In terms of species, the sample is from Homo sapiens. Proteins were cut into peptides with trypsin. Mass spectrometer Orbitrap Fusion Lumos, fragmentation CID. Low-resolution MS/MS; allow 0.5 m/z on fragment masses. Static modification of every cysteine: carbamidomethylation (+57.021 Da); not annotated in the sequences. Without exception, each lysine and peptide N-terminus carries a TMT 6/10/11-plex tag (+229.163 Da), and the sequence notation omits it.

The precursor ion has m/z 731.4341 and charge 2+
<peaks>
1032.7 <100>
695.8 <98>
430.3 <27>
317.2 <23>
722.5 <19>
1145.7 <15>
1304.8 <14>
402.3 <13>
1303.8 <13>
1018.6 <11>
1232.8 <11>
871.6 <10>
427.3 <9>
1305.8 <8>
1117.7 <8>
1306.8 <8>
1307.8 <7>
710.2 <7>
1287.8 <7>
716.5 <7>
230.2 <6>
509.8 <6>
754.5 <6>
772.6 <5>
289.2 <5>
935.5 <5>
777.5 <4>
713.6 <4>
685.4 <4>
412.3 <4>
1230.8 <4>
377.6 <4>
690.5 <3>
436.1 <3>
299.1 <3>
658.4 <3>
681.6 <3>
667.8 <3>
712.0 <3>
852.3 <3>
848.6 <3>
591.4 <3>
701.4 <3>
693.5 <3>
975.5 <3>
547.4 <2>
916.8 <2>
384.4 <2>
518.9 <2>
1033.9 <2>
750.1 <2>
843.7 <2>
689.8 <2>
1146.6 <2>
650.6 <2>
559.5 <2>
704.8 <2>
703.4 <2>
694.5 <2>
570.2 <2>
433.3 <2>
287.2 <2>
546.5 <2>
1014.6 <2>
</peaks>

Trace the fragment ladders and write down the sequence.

Precursor m/z 731.4341, charge 2+, neutral mass 1460.854 Da.

From the C-terminus, the y series, with water plus one proton (19.018) as its origin:
y 591.4: +572.4 = a gap that this step does not resolve
y 690.5: +99.1 = V
y 777.5: +87.0 = S
y 848.6: +71.1 = A
y 1032.7: +184.1 = a gap that may be A + L/I, or P + S (this step gives no order)
y 1145.7: +113.0 = L/I
Delta (MH+ - last y): 316.2 = S with the terminal +229.16

The b-ion series, read from the N-terminus, with a start of 1.007 (one proton):
b1 317.2: +316.2 = S with the terminal +229.16
b2 430.3: +113.1 = L/I
b 685.4: +255.1 = a gap that may be R + V (this step gives no order)
b 772.6: +87.2 = S
b 871.6: +99.0 = V
b 1018.6: +147.0 = F
b 1117.7: +99.1 = V
b 1230.8: +113.1 = L/I
b 1287.8: +57.0 = G
From the last b ion up to MH+ less water: 156.1 = R

Together the steps give SL<gap 184.1>ASVFVLGR, with each open stretch written as its mass. L stands for leucine or isoleucine, which have the same mass.

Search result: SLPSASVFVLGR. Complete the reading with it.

The gap of 184.1 is PS, calculated 184.085.
Peptide mass: 1460.855 Da (calculated).

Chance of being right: 0.99
Peak annotations: 289.2 (a1), 317.2 (b1), 402.3 (a2), 412.3 (b2-H2O), 427.3 (y4-NH3), 430.3 (b2), 591.4 (y5), 685.4 (b5), 690.5 (y6), 722.5 (p-H2O 2+), 754.5 (b6-H2O), 772.6 (b6), 777.5 (y7), 848.6 (y8), 871.6 (b7), 1014.6 (y10-H2O), 1018.6 (b8), 1032.7 (y10), 1033.9 (y10 isotope), 1117.7 (b9), 1145.7 (y11), 1146.6 (y11 isotope), 1230.8 (b10), 1287.8 (b11)